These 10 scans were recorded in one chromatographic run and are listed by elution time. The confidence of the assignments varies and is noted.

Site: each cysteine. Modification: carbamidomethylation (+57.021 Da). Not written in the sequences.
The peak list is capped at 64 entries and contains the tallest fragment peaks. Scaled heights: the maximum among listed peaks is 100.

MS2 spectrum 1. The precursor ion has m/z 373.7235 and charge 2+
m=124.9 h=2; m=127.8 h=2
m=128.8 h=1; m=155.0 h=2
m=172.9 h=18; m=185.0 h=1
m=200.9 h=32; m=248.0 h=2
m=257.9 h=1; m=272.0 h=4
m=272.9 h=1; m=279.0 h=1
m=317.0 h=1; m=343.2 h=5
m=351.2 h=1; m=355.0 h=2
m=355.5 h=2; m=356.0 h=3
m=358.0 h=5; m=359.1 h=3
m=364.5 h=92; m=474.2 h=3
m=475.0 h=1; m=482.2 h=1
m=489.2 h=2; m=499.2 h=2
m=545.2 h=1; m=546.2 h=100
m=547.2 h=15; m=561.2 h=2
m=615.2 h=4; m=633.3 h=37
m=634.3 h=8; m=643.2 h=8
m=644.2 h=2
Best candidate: LSGIQTK
Confidence: toss-up
Precursor neutral mass: 745.432 Da
Fragment ions: a2 = 172.9; b2 = 200.9; y2 = 248.0; a4 = 343.2; y3-H2O = 358.0; parent-H2O²⁺ = 364.5; y4 = 489.2; b5 = 499.2; y5 = 546.2; y5 13C = 547.2; y6-H2O = 615.2; y6 = 633.3; y6 13C = 634.3

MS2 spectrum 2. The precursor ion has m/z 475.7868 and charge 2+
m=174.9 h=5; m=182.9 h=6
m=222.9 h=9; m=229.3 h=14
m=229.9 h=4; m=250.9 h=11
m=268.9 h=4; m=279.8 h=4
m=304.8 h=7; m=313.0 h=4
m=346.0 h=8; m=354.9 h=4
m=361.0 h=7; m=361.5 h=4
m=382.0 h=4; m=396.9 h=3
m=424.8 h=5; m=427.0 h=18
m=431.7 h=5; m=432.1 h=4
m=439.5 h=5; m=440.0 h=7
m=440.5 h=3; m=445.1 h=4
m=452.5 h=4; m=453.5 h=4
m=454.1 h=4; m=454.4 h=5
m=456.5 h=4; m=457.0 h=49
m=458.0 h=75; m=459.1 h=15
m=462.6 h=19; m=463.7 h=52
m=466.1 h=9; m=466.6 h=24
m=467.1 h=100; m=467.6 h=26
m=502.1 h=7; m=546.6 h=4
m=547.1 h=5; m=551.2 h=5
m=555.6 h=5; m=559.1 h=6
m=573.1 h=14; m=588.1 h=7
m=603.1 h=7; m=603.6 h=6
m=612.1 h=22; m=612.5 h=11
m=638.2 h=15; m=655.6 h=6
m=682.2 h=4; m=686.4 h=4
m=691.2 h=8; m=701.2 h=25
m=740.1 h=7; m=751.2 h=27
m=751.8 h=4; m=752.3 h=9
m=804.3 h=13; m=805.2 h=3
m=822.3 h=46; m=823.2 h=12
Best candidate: KAISGSFIK
Confidence: likely
Precursor neutral mass: 949.559 Da
Fragment ions: b2-NH3 = 182.9; b4-H2O = 382.0; b5-NH3 = 440.0; b5 = 457.0; parent-H2O²⁺ = 467.1; parent-NH3²⁺ = 467.6; y5 = 551.2; y6 = 638.2; b7 = 691.2; y7 = 751.2; b8 = 804.3; y8 = 822.3; y8 13C = 823.2

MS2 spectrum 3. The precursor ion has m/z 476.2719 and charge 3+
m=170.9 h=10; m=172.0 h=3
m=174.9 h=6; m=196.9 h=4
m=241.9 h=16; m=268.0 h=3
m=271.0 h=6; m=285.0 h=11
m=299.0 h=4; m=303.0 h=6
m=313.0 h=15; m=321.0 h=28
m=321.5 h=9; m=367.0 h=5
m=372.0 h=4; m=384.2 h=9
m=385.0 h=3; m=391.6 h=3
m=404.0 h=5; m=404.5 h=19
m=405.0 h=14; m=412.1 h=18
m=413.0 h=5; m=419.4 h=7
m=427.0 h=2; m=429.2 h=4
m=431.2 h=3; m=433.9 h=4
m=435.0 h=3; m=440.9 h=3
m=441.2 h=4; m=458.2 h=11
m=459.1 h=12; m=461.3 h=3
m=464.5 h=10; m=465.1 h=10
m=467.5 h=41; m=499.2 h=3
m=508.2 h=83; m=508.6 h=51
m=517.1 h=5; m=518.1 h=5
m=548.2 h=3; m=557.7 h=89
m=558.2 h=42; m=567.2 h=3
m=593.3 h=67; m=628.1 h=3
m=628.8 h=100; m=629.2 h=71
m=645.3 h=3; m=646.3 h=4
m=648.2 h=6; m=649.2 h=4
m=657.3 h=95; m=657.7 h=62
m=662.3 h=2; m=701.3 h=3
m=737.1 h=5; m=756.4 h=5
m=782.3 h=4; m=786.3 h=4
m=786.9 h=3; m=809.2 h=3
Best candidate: LGAAVSATDVRPAAK
Confidence: near certain
Molecular formula: C61H107N19O20
Matched intensity: 54%
Precursor neutral mass: 1425.794 Da
Fragment ions: b2 = 170.9; b3 = 241.9; a4 = 285.0; b4 = 313.0; y6²⁺ = 321.0; a5 = 384.2; b5 = 412.1; b5 13C = 413.0; y8²⁺ = 429.2; y9²⁺ = 465.1; y10²⁺ = 508.2; y11²⁺ = 557.7; y12²⁺ = 593.3; y13²⁺ = 628.8; y14²⁺ = 657.3; y7 = 756.4; b9 = 786.3

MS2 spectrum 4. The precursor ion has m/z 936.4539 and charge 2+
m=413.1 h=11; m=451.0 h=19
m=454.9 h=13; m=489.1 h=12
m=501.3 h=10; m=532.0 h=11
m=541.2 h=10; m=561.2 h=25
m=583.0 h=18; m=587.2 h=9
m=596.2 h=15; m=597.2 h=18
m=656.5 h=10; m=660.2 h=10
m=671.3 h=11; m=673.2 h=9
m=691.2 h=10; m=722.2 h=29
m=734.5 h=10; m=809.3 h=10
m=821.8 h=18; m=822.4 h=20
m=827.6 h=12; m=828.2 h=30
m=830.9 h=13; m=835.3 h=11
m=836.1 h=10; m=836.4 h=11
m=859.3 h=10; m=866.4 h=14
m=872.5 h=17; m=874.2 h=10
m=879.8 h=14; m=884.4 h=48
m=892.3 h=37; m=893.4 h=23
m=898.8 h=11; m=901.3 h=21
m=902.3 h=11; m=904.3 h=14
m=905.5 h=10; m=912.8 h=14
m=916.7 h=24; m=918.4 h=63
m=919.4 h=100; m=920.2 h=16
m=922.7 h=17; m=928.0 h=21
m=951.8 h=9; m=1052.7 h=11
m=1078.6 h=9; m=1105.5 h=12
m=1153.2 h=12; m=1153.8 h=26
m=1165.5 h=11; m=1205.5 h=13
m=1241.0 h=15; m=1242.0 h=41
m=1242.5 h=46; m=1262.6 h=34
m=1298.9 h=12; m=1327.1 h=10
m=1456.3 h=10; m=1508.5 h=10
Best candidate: not identified
Precursor neutral mass: 1870.893 Da

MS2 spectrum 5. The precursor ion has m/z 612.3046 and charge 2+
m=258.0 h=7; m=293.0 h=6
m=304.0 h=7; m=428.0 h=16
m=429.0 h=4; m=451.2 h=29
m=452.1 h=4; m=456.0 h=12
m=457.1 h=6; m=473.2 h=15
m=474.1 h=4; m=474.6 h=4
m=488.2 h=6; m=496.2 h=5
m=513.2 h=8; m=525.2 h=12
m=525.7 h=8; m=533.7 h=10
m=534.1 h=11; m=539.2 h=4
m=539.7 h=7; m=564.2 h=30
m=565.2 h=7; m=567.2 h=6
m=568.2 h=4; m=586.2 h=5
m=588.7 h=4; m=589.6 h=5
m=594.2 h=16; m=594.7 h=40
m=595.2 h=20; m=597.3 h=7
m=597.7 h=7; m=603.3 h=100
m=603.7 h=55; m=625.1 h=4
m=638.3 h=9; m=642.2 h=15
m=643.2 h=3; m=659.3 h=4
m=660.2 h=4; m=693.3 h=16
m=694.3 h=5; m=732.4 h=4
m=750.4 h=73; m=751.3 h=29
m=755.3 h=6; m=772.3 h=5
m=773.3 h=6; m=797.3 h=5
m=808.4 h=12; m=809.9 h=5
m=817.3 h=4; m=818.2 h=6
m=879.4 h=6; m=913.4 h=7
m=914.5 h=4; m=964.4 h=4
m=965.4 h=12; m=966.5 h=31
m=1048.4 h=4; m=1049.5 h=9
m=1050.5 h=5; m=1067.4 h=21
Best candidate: WASAGIAASFDK
Confidence: very likely
Molecular formula: C56H82N14O17
Matched intensity: 30%
Precursor neutral mass: 1222.595 Da
Fragment ions: b2 = 258.0; b5 = 473.2; b5 13C = 474.1; y4 = 496.2; y5 = 567.2; b6 = 586.2; parent-H2O²⁺ = 603.3; y6 = 638.3; y7 = 751.3; b9-H2O = 797.3; y8 = 808.4; y9 = 879.4; y10 = 966.5; a11 = 1049.5

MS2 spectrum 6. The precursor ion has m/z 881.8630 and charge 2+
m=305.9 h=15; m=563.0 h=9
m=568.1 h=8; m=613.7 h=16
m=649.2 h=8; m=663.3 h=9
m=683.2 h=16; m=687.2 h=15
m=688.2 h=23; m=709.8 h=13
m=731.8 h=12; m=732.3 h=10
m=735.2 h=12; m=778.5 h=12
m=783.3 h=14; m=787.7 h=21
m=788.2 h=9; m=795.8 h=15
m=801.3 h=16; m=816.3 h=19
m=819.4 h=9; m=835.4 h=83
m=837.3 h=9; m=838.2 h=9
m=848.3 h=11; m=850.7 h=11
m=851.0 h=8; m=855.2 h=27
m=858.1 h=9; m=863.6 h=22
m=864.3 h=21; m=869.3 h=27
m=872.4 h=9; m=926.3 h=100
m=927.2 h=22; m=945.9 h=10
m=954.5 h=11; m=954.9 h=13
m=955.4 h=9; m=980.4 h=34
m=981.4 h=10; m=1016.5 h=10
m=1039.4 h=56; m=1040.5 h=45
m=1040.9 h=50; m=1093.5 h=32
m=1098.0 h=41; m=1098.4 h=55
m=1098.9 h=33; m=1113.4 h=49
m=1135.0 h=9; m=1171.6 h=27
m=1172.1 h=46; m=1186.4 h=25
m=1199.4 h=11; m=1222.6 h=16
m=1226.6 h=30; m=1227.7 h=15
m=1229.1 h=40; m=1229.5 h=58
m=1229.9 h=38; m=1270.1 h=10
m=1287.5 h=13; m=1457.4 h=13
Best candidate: not identified
Precursor neutral mass: 1761.711 Da

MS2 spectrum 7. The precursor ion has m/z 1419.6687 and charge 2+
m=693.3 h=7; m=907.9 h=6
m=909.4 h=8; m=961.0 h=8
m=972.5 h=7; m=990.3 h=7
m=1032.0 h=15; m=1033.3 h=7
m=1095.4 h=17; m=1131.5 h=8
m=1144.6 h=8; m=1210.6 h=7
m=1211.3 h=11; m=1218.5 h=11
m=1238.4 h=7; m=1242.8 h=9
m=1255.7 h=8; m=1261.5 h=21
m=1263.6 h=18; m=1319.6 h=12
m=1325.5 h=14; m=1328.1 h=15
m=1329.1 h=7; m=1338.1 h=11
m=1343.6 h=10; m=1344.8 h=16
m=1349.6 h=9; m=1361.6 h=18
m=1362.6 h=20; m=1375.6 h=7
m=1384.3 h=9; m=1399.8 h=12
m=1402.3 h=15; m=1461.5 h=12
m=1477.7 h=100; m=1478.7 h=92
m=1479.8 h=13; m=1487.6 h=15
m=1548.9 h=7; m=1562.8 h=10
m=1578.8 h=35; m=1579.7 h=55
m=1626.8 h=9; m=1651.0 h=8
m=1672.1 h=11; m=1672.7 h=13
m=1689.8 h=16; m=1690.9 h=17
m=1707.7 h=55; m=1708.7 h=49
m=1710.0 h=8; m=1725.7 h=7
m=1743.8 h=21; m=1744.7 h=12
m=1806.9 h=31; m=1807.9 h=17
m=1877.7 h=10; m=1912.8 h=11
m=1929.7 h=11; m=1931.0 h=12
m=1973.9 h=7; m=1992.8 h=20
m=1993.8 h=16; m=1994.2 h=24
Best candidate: IASSGQSSQWVETPWVWNEGYGELK
Confidence: very likely
Molecular formula: C129H184N32O41
Matched intensity: 56%
Precursor neutral mass: 2837.323 Da
Fragment ions: y8 = 909.4; y9 = 1095.4; b11 = 1131.5; y23²⁺ = 1328.1; b13-H2O = 1343.6; b13 = 1361.6; y11-H2O = 1362.6; y12 = 1477.7; y12 13C = 1478.7; y13 = 1578.8; b15-H2O = 1626.8; y14-H2O = 1689.8; y14-H2O 13C = 1690.9; y14 = 1707.7; y14 13C = 1708.7; b16-H2O = 1725.7; b16 = 1743.8; b16 13C = 1744.7; y15 = 1806.9; y15 13C = 1807.9; b17-NH3 = 1912.8; y16 = 1992.8; y16 13C = 1993.8

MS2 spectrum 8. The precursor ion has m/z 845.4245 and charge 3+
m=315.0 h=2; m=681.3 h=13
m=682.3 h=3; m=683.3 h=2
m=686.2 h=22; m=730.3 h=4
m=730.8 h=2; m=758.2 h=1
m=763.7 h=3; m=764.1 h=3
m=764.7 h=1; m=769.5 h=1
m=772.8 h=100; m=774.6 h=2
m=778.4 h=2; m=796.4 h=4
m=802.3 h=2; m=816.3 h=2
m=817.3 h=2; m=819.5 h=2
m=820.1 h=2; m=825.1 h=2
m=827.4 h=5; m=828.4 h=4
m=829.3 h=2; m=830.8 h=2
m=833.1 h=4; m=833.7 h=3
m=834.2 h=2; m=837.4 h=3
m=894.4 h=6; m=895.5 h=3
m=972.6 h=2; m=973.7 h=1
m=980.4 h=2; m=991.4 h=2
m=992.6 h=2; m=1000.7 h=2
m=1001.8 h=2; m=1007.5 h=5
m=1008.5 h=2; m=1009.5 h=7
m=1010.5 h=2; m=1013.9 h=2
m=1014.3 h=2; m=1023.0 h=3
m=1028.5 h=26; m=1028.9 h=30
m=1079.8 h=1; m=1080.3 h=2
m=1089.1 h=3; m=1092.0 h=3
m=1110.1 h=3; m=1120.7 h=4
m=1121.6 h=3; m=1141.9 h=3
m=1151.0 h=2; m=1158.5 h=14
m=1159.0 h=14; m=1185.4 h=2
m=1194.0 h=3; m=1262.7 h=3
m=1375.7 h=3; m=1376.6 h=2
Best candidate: unassigned
Precursor neutral mass: 2533.252 Da

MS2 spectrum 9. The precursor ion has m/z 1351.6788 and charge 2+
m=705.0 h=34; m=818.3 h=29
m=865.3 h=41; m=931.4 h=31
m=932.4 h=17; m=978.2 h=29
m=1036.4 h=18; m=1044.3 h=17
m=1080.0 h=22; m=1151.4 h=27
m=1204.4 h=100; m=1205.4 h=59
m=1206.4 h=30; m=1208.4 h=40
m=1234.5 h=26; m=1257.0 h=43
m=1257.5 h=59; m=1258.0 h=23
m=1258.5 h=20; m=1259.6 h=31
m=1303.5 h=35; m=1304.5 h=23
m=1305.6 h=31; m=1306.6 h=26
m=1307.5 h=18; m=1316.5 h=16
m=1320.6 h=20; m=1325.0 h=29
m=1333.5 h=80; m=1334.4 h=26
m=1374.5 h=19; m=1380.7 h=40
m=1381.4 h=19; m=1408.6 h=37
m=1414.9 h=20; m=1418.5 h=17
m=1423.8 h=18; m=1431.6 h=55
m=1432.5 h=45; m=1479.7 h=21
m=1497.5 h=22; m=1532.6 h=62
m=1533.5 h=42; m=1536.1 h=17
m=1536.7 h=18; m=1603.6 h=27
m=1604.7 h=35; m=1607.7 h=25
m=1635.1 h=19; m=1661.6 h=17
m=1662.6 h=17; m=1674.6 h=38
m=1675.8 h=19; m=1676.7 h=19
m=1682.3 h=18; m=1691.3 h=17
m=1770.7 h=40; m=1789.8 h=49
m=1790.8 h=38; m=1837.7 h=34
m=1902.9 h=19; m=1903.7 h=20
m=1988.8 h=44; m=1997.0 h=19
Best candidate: DGEIEVAGPNLAQSLTELGLIDEYR
Confidence: very likely
Molecular formula: C117H188N30O43
Matched intensity: 16%
Precursor neutral mass: 2701.343 Da
Fragment ions: y12²⁺ = 705.0; y7 = 865.3; y8 = 978.2; y20²⁺ = 1080.0; y10 = 1208.4; y12 = 1408.6; y13 = 1536.7; y14 = 1607.7; b18 = 1837.7; y18 = 1988.8

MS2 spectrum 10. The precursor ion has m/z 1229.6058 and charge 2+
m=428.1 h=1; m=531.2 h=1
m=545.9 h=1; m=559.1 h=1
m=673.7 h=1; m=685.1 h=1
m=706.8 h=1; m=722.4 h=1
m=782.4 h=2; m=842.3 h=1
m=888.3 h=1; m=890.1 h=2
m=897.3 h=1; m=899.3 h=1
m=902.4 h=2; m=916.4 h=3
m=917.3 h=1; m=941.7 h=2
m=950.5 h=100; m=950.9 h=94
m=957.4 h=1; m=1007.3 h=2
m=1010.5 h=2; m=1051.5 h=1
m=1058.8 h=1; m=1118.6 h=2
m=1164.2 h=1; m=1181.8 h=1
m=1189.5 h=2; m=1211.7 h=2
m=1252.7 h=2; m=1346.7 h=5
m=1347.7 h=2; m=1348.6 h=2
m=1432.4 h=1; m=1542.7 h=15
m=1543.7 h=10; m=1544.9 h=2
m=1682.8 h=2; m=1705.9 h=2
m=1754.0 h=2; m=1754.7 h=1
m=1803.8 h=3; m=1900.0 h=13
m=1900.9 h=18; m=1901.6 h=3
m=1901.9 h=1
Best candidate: DQDSLPPYPVLDDILECLVEK
Confidence: very likely
Molecular formula: C109H172N24O38S
Matched intensity: 54%
Precursor neutral mass: 2457.197 Da
Fragment ions: y15²⁺ = 902.4; b8 = 916.4; b8 13C = 917.3; y16²⁺ = 950.5; y17²⁺ = 1007.3; y9 = 1118.6; y11 = 1346.7; y11 13C = 1347.7; y13 = 1542.7; y13 13C = 1543.7; y16 = 1900.0; y16 13C = 1900.9

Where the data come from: Sample organism: Rhizobium cf. leguminosarum. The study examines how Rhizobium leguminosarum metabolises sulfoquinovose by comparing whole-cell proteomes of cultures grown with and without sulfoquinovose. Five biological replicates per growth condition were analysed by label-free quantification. Sample conditions: material: whole cell lysate; treatment: sulfoquinovose. The proteins were cleaved with trypsin. Fragmentation: CID; instrument: LTQ Orbitrap Elite. Low-resolution MS/MS; allow 0.5 m/z on fragment masses.